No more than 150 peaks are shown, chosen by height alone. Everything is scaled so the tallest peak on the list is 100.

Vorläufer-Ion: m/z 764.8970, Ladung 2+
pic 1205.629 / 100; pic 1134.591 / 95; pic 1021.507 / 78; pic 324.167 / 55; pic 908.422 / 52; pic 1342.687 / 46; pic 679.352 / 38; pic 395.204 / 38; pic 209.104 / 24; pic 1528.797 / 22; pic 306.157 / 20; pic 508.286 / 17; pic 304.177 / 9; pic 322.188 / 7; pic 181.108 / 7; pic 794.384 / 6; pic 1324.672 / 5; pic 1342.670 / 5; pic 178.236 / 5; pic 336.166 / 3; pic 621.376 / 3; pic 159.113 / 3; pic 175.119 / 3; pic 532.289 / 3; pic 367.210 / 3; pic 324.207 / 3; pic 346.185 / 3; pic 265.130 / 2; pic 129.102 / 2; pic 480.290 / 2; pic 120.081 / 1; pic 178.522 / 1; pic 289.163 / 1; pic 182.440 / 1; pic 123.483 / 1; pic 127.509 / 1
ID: SVHALINDFSVGNR 0.99
Modified residues: none
Chemical formula: C66H105N21O21
Intensity explained: 95%
Neutral mass: 1527.779 Da
Stretches of unproven order: S1-V2, S10-V11
Fragment assignments: {"1205.63": "y11", "1134.59": "y10", "1021.51": "y9", "324.17": "b3", "908.42": "y8", "1342.69": "y12", "679.35": "y6", "395.20": "b4", "209.10": "int(HA)", "1528.80": "parent", "306.16": "b3-H2O", "508.29": "b5", "322.19": "int(HAL)", "181.11": "int(HA-CO)", "794.38": "y7", "1324.67": "y12-H2O", "621.38": "b6", "159.11": "a2", "175.12": "y1", "532.29": "y5", "367.21": "a4", "346.19": "y3", "480.29": "a5", "120.08": "F immonium", "289.16": "y2"}

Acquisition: Species in the dataset: Spodoptera frugiperda and Trichoplusia ni. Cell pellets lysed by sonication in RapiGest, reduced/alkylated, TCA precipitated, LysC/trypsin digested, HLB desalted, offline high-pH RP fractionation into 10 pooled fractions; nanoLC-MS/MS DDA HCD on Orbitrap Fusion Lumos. The sample: strain: High Five; material: cells; extract: tryptic peptides, high pH reversed-phase prefractionated; method: MaxQuant Andromeda peak list, HCD FTMS. The peptides result from digestion with trypsin. Note that fragments of known charge are reported as if singly charged.